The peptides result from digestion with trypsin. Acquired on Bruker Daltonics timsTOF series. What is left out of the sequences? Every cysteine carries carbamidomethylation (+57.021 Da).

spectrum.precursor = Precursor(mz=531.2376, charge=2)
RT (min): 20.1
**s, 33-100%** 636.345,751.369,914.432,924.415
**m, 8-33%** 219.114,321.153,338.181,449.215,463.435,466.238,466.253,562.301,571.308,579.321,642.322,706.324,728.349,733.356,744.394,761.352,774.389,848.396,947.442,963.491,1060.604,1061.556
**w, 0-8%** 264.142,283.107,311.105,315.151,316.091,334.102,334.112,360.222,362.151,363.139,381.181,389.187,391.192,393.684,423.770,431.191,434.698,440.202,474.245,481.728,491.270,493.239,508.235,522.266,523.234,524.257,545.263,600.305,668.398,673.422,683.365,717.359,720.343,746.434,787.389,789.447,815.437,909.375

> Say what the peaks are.
338.181 is y2 +YR; 466.238 is y3 +Q; 579.321 is y4 +I; 636.345 is y5 +G; 751.369 is y6 +D; 914.432 is y7 +Y; 311.105 is b2 +M[Oxidation]Y; 321.153 is y2-NH3; 449.215 is y3-NH3; 562.301 is y4-NH3; 733.356 is y6-H2O; 283.107 is a2

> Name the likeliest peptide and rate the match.
M[Oxidation]YDGIQYR (0.99)

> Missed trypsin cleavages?
None present.

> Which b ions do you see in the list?
b2.

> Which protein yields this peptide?
Ornithine carbamoyltransferase (argI, Q8XCB8, Escherichia coli), residues 100 to 107.